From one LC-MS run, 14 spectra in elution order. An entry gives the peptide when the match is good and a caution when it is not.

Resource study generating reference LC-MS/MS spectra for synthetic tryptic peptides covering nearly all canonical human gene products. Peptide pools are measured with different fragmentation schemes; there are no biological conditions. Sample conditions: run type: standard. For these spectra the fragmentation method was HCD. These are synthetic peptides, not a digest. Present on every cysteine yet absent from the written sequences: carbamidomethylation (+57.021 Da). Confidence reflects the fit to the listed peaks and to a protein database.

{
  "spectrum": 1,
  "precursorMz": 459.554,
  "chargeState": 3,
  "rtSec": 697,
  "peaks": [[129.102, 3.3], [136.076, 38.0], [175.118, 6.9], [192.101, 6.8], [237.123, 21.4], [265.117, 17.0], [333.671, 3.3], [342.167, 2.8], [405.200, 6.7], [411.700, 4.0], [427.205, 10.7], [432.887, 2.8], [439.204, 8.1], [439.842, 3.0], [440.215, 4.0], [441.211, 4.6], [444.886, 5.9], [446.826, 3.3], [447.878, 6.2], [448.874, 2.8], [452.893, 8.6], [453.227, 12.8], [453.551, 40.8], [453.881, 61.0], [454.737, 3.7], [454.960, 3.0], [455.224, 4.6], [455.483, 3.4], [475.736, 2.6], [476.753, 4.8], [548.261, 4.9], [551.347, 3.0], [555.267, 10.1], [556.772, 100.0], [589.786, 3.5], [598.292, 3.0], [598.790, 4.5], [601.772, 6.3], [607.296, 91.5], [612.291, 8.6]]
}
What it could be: {"YTCRLQQHDR": "99%"}
Interpreted peaks: 556.772 y8(2+) | 607.296 y9(2+) | 453.881 p-NH3(3+) | 453.551 p-H2O(3+) | 136.076 Y immonium | 237.123 a2 | 265.117 b2 | 427.205 y3 | 555.267 y4 | 175.118 y1 | 405.200 y9(3+) | 601.772 b9(2+) | 548.261 y8-NH3(2+) | 476.753 y7(2+) | 598.790 y9-NH3(2+) | 411.700 b6(2+) | 598.292 y9-H2O(2+) | 342.167 y5(2+) | 475.736 b7(2+)

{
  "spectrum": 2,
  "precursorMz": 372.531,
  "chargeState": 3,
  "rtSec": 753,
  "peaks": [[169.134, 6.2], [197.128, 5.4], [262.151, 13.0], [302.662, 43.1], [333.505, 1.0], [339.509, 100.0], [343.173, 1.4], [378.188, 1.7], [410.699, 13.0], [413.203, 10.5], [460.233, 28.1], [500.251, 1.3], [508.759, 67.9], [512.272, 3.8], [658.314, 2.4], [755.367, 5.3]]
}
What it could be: {"VPVTDARDSR": "99%"}
Interpreted peaks: 339.509 y9(3+) | 508.759 y9(2+) | 302.662 y5(2+) | 460.233 y8(2+) | 410.699 y7(2+) | 262.151 y2 | 413.203 internal PVTD | 169.134 a2 | 197.128 b2 | 512.272 b5 | 343.173 internal DAR | 500.251 y9-NH3(2+)

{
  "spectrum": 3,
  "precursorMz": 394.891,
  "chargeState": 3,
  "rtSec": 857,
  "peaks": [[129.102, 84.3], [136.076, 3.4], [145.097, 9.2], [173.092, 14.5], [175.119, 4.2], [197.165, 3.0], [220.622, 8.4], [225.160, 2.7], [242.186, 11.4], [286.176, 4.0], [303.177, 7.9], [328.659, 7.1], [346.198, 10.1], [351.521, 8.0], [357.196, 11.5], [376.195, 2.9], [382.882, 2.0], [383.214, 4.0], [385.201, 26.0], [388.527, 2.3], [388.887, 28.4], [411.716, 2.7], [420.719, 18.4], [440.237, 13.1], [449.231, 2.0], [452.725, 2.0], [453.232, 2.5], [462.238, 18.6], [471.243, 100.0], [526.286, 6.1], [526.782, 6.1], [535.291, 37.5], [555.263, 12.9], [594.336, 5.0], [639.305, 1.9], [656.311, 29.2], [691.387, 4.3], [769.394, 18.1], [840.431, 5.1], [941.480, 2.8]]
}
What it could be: {"LKTALTDHQR": "99%"}
Interpreted peaks: 471.243 y8(2+) | 535.291 y9(2+) | 656.311 y5 | 388.887 p-H2O(3+) | 385.201 y6(2+) | 462.238 y8-H2O(2+) | 420.719 y7(2+) | 769.394 y6 | 173.092 internal TA | 440.237 y3 | 555.263 y4 | 357.196 y9(3+) | 242.186 b2 | 145.097 internal TA-CO | 220.622 y3(2+) | 303.177 y2 | 328.659 y5(2+) | 526.782 y9-NH3(2+) | 526.286 y9-H2O(2+) | 840.431 y7 | 175.119 y1 | 286.176 internal TAL | 376.195 y6-H2O(2+) | 941.480 y8 | 225.160 b2-NH3 | 411.716 y7-H2O(2+)

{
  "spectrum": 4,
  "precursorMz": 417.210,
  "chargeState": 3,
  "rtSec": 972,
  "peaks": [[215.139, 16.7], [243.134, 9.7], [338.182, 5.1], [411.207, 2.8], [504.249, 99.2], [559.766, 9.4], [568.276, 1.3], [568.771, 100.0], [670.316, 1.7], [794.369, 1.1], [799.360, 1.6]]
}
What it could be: {"LEGRPETEYR": "99%"}
Interpreted peaks: 568.771 y9(2+) | 504.249 y8(2+) | 215.139 a2 | 243.134 b2 | 559.766 y9-H2O(2+) | 338.182 y2 | 411.207 p-H2O(3+) | 568.276 y4 | 794.369 y6

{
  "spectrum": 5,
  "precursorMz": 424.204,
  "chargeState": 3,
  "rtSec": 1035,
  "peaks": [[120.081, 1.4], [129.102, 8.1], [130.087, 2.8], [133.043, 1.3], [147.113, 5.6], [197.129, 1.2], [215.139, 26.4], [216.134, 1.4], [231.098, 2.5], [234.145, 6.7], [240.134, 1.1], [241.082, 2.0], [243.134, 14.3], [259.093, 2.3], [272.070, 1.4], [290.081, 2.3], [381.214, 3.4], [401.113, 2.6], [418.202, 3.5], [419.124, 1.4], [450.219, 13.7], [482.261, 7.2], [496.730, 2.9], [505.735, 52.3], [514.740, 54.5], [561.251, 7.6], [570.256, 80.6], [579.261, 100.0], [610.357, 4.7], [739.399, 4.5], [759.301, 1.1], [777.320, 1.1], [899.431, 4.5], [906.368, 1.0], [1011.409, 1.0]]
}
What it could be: {"LEECEKTFSK": "99%"}
Interpreted peaks: 579.261 y9(2+) | 570.256 y9-H2O(2+) | 514.740 y8(2+) | 505.735 y8-H2O(2+) | 215.139 a2 | 243.134 b2 | 450.219 y7(2+) | 129.102 y1-H2O | 482.261 y4 | 234.145 y2 | 147.113 y1 | 610.357 y5 | 899.431 y7 | 739.399 y6 | 418.202 p-H2O(3+) | 381.214 y3 | 130.087 y1-NH3 | 401.113 internal EEC-H2O | 231.098 internal EE-CO | 290.081 internal EC | 259.093 internal EE | 241.082 internal EE-H2O | 272.070 internal EC-H2O | 216.134 y2-H2O | 419.124 internal EEC | 120.081 F immonium | 133.043 C(cam) immonium

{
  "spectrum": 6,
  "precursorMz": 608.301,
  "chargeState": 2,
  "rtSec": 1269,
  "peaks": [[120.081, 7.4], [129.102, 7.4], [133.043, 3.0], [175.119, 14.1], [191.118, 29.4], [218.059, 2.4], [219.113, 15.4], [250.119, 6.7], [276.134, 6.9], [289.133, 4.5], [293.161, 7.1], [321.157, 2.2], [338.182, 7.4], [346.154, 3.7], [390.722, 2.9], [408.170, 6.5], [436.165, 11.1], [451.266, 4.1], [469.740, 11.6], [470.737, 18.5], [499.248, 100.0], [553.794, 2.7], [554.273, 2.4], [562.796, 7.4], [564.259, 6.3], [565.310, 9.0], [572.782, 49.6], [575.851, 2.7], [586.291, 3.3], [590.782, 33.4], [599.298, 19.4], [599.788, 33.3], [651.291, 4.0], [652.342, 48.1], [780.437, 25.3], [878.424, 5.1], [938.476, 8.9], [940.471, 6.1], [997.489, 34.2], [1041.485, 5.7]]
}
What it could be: {"AFGCKSNLYR": "99%"}
Interpreted peaks: 499.248 y8(2+) | 572.782 y9(2+) | 652.342 y5 | 997.489 y8 | 599.788 p-NH3(2+) | 191.118 a2 | 780.437 y6 | 599.298 p-H2O(2+) | 470.737 y7(2+) | 219.113 b2 | 175.119 y1 | 436.165 b4 | 565.310 y4 | 120.081 F immonium | 338.182 y2 | 276.134 b3 | 408.170 a4 | 564.259 b5 | 940.471 y7 | 1041.485 b9 | 878.424 b8 | 289.133 internal CK | 451.266 y3 | 651.291 b6 | 346.154 internal GCK | 133.043 C(cam) immonium | 390.722 y6(2+) | 218.059 internal GC | 321.157 y2-NH3

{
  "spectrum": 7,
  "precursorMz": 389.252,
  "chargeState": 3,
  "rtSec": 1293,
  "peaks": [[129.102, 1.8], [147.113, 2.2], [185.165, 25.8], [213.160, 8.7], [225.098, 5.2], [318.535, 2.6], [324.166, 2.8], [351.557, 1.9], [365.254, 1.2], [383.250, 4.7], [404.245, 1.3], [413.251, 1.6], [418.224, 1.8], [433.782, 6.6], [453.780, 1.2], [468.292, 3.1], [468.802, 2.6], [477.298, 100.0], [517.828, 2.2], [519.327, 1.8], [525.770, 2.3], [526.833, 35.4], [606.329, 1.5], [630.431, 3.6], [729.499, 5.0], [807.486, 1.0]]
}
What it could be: {"LVSHVIRTLK": "99%"}
Interpreted peaks: 477.298 y8(2+) | 526.833 y9(2+) | 185.165 a2 | 213.160 b2 | 433.782 y7(2+) | 225.098 internal SH | 729.499 y6 | 383.250 p-H2O(3+) | 630.431 y5 | 468.292 y8-H2O(2+) | 324.166 internal VSH | 318.535 y8(3+) | 147.113 y1 | 517.828 y9-H2O(2+) | 351.557 y9(3+) | 129.102 y1-H2O | 453.780 b8(2+) | 365.254 y6(2+)

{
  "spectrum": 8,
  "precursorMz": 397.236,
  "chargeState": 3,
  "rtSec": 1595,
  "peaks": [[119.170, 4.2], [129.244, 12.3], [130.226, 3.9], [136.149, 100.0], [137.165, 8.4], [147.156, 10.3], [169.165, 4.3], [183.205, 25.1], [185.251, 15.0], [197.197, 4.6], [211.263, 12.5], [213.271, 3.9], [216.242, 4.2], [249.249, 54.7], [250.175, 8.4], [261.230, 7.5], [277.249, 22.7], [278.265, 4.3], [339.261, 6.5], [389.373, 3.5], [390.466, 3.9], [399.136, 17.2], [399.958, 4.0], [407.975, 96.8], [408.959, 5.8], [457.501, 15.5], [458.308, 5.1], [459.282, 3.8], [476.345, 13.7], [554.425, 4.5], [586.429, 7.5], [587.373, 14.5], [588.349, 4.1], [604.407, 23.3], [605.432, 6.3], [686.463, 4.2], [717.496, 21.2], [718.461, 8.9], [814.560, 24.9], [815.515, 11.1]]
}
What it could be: {"YLVPLQSKNK": "60%"}
Interpreted peaks: none

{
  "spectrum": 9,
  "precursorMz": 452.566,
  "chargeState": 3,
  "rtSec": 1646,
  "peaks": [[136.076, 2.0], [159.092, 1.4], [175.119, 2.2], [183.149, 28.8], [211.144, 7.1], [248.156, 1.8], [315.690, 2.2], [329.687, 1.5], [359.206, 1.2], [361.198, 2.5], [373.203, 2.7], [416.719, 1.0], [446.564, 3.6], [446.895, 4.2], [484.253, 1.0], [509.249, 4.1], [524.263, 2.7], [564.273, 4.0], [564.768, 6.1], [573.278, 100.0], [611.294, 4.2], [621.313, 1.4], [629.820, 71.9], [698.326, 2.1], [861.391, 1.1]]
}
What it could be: {"PIQRYSSYWR": "99%"}
Interpreted peaks: 573.278 y8(2+) | 629.820 y9(2+) | 183.149 a2 | 211.144 b2 | 564.768 y8-NH3(2+) | 611.294 y4 | 446.895 p-NH3(3+) | 509.249 y7(2+) | 564.273 y8-H2O(2+) | 446.564 p-H2O(3+) | 373.203 b6(2+) | 524.263 y3 | 361.198 y2 | 175.119 y1 | 698.326 y5 | 136.076 Y immonium | 248.156 b4(2+) | 329.687 b5(2+) | 159.092 W immonium | 621.313 y9-NH3(2+) | 861.391 y6 | 416.719 b7(2+)

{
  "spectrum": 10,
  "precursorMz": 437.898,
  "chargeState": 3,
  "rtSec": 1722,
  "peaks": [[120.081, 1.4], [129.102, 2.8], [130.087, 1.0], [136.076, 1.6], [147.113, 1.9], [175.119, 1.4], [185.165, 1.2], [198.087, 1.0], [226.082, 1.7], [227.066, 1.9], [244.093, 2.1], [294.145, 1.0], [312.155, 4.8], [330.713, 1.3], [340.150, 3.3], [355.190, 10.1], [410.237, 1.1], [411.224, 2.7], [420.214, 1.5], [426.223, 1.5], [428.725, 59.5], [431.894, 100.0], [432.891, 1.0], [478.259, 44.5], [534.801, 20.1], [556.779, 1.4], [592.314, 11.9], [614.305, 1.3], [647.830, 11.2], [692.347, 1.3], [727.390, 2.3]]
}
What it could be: {"QDIVFSYQRR": "99%"}
Interpreted peaks: 431.894 p-H2O(3+) | 428.725 y6(2+) | 478.259 y7(2+) | 534.801 y8(2+) | 592.314 y9(2+) | 355.190 y5(2+) | 340.150 b3-NH3 | 244.093 b2 | 227.066 b2-NH3 | 226.082 b2-H2O | 136.076 Y immonium | 420.214 y6-NH3(2+) | 175.119 y1 | 120.081 F immonium | 692.347 y5-NH3

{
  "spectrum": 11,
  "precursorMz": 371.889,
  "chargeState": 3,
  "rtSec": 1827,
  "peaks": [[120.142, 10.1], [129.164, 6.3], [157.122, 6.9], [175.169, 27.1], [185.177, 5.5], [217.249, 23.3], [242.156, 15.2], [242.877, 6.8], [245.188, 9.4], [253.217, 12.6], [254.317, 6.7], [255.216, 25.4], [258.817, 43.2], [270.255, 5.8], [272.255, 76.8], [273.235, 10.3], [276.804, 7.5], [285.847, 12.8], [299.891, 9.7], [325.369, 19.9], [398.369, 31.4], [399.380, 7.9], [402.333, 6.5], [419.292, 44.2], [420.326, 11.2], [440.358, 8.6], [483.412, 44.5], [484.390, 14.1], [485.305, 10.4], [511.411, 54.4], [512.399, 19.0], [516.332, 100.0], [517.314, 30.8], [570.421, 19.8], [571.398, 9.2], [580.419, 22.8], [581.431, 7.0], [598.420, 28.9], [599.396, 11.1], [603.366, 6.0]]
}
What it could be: {"IRAGLSPFPR": "60%"}
Interpreted peaks: none

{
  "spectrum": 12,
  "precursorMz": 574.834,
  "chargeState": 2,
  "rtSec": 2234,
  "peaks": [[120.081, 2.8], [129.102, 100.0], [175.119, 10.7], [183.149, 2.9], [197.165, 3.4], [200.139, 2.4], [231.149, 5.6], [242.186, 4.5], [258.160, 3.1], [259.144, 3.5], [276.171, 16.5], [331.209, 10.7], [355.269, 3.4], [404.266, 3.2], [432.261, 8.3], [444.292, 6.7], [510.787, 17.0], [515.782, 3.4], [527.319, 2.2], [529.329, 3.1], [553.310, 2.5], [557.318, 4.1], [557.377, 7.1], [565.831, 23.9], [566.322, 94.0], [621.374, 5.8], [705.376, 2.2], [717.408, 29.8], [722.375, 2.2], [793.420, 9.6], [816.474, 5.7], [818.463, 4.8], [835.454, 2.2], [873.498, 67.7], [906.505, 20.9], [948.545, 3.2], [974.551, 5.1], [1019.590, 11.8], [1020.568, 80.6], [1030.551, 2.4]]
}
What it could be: {"KFGVCLIGVR": "99%"}
Interpreted peaks: 566.322 p-NH3(2+) | 1020.568 y9 | 873.498 y8 | 717.408 y6 | 565.831 p-H2O(2+) | 510.787 y9(2+) | 276.171 b2 | 331.209 y3 | 175.119 y1 | 432.261 b4 | 557.377 y5 | 444.292 y4 | 816.474 y7 | 974.551 b9 | 818.463 b7 | 259.144 b2-NH3 | 404.266 a4 | 258.160 b2-H2O | 120.081 F immonium | 705.376 b6
Another precursor seems to contribute: KLLGDYIGIR (2+, m/z 574.34): 242.186 b2 | 355.269 b3 | 527.319 b5 | 621.374 y5 | 793.420 y7 | 906.505 y8 | 1019.590 y9

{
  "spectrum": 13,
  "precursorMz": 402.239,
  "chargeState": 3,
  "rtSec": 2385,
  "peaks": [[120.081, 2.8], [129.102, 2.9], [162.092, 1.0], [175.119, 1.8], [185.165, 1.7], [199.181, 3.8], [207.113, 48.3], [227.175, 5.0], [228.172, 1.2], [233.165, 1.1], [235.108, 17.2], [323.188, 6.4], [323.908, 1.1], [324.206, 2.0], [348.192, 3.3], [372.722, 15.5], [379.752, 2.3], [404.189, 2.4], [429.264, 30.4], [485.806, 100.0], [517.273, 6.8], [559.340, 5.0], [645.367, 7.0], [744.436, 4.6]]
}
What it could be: {"SFLLVKLNDR": "99%"}
Interpreted peaks: 485.806 y8(2+) | 207.113 a2 | 429.264 y7(2+) | 235.108 b2 | 372.722 y6(2+) | 645.367 y5 | 517.273 y4 | 323.188 y5(2+) | 559.340 y9(2+) | 227.175 internal LL | 744.436 y6 | 199.181 internal LL-CO | 348.192 b3 | 120.081 F immonium | 404.189 y3 | 324.206 y8(3+) | 175.119 y1 | 228.172 internal VK

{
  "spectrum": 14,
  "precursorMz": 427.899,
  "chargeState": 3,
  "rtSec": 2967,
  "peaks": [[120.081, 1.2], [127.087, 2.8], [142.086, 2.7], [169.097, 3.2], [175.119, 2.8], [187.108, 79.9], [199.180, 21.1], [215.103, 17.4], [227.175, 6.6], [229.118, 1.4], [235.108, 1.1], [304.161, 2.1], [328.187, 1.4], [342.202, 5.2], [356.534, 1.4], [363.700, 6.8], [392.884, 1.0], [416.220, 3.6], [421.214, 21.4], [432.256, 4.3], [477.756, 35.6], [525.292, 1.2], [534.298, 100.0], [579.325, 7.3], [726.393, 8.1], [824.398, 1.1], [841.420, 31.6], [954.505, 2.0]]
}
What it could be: {"DVLIDFFKER": "99%"}
Interpreted peaks: 534.298 y8(2+) | 187.108 a2 | 477.756 y7(2+) | 841.420 y6 | 421.214 y6(2+) | 199.180 internal LI-CO | 215.103 b2 | 726.393 y5 | 579.325 y4 | 363.700 y5(2+) | 227.175 internal LI | 342.202 internal LID | 432.256 y3 | 175.119 y1 | 304.161 y2 | 954.505 y7 | 356.534 y8(3+) | 229.118 internal ID | 328.187 b3 | 120.081 F immonium | 525.292 y8-H2O(2+) | 824.398 y6-NH3